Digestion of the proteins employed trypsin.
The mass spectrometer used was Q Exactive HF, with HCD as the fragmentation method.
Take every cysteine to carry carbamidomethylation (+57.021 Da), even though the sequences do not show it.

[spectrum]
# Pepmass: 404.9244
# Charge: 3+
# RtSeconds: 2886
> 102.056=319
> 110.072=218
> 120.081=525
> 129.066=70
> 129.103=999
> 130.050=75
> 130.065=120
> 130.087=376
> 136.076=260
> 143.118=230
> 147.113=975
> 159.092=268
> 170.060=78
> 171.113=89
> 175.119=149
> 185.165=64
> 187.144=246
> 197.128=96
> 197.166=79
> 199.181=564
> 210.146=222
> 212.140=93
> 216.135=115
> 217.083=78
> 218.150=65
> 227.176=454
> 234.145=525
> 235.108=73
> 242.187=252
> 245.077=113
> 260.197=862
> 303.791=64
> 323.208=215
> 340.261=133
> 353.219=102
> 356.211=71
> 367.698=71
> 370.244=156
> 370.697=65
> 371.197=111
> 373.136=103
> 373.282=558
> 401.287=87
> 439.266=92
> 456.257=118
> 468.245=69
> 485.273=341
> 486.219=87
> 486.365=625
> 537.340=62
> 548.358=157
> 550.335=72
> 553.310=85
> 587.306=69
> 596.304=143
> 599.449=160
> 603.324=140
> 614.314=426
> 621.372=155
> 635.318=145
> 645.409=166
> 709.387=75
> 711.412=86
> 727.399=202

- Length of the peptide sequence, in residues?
  Residue count: 10.

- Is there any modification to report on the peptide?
  None to report.

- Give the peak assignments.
  y1 (147.113) | y2 (260.197) | y3 (373.282) | y3 2+ (187.144) | y4 (486.365) | y5 (599.449) | b2 (242.187) | b3 (370.244) | b4 (485.273) | b5 (614.314) | b6 (727.399) | y1-H2O (129.103) | y1-NH3 (130.087) | b3-NH3 (353.219) | b4-NH3 (468.245) | b5-H2O (596.304) | b6-H2O (709.387) | int LL-CO (199.181) | int DE-CO (217.083) | int LL (227.176) | int DE (245.077) | int LLI (340.261) | int QDE (373.136) | int LQDE (486.219) | E immonium (102.056)

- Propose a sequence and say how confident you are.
  KLQDELLILK
Conf.: 99%
Close rivals: none

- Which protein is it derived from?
  Leucine-rich repeat flightless-interacting protein 2-like (LOC116294515, A0A6P8HS56, Actinia tenebrosa), residues 265 to 274.

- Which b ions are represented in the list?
  b2, b3, b4, b5 and b6.

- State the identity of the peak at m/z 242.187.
  m/z 242.187 represents b2, namely the first 2 residues (KL), charge 1+.